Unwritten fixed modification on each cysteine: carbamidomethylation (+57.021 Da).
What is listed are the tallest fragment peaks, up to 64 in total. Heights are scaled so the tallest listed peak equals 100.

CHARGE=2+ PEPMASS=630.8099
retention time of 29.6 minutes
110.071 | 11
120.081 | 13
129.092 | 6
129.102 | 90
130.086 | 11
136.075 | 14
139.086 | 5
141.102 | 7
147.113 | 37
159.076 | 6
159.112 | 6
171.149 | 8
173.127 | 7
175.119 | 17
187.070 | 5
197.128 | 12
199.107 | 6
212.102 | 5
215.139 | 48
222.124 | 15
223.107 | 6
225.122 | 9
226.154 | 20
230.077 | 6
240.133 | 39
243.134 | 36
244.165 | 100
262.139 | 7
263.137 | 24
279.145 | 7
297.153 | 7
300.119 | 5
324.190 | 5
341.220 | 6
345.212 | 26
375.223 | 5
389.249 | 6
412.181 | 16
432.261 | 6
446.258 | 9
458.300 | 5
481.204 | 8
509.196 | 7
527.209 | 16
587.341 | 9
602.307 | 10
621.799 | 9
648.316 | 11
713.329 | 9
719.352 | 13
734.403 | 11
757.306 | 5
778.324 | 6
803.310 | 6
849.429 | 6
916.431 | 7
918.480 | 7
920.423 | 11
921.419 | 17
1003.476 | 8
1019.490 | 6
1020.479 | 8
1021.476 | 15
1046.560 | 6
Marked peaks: 120.08 -> imm F, 129.10 -> y1-H2O, 130.09 -> y1-NH3, 147.11 -> y1, 197.13 -> internal LT-H2O, 199.11 -> internal TP, 215.14 -> internal LT, 222.12 -> b2-H2O, 223.11 -> b2-NH3, 225.12 -> internal EL-H2O, 226.15 -> y2-H2O, 240.13 -> b2, 243.13 -> internal EL, 244.17 -> y2, 279.15 -> b3-H2O, 297.15 -> b3, 345.21 -> y3, 412.18 -> b4, 458.30 -> y4, 509.20 -> b5-H2O, 527.21 -> b5, 587.34 -> y5, 621.80 -> precursor-H2O 2+, 734.40 -> y6, 803.31 -> b7, 849.43 -> y7, 1003.48 -> y9-H2O, 1021.48 -> y9
Candidate sequences: {"[Gln->pyro-Glu]-QKGDDFELTPK": "99%"}
Modified residues: cyclisation to pyroglutamate on the N-terminus | Chemical formula: C56H85N13O20 | Calculated mass: 1259.6034 Da | Intensity explained: 66% | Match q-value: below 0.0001 | Measured neutral mass: 1259.605 Da

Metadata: Protease for the digest: trypsin. Instrument and fragmentation method: Q Exactive, HCD.